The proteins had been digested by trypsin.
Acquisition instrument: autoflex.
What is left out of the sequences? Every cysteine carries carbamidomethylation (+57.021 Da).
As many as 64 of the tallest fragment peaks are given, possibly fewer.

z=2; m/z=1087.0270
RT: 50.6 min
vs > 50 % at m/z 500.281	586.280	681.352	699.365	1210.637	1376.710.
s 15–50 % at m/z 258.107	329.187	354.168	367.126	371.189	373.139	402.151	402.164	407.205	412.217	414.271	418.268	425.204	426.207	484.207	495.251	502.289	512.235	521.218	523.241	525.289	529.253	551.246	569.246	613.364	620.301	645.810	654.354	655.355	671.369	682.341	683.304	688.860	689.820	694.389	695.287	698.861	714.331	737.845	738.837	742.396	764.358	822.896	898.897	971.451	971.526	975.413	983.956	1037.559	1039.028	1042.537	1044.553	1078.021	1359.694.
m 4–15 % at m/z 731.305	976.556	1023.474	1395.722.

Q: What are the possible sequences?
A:
  QELASGLPS[Phospho]PAATQELPVER (secure)

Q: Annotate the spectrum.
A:
b2 258.107
b3-NH3 354.168
b3 371.189
b4-NH3 425.204
y4 500.281
b5-NH3 512.235
b5 529.253
b6-NH3 569.246
b6 586.280
y5 613.364
a7 671.369
b7-H2O 681.352
b7-NH3 682.341
y13-H3PO4++ 688.860
b7 699.365
y13++ 737.845
y6 742.396
y15++ 822.896
y9 1042.537
precursor-H2O++ 1078.021
y11 1210.637
y13-H3PO4 1376.710

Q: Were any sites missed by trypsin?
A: No, none.